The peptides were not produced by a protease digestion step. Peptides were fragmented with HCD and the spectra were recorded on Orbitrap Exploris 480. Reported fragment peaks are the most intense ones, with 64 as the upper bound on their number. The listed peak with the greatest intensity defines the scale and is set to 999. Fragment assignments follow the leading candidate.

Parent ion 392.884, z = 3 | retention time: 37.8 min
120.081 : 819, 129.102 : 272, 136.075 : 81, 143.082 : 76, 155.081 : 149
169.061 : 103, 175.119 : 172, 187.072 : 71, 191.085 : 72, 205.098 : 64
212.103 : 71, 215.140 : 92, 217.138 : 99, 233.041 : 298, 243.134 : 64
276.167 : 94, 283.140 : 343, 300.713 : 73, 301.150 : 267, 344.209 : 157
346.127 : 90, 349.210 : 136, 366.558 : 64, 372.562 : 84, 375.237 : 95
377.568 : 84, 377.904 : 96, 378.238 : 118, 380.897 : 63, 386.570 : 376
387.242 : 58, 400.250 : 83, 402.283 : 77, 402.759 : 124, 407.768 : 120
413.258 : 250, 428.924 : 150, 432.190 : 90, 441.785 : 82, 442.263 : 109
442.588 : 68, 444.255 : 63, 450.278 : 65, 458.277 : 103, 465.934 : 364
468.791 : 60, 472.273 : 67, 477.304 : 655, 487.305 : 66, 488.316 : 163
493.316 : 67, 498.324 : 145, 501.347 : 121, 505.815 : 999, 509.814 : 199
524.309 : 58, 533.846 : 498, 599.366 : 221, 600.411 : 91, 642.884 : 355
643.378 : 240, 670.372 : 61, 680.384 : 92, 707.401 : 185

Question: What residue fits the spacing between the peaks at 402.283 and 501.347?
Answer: Gap: 99.064 | Match: valine (V) | Residue mass: 99.068

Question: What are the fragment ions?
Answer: 120.081 = immonium F | 175.119 = y1 | 402.759 = y7++ | 501.347 = y4 | 169.061 = b2-H2O | 458.277 = y8-H2O++ | 402.283 = y3 | 300.713 = y5++ | 187.072 = b2

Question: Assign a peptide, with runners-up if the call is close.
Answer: EGGEGFVVKVR (99%)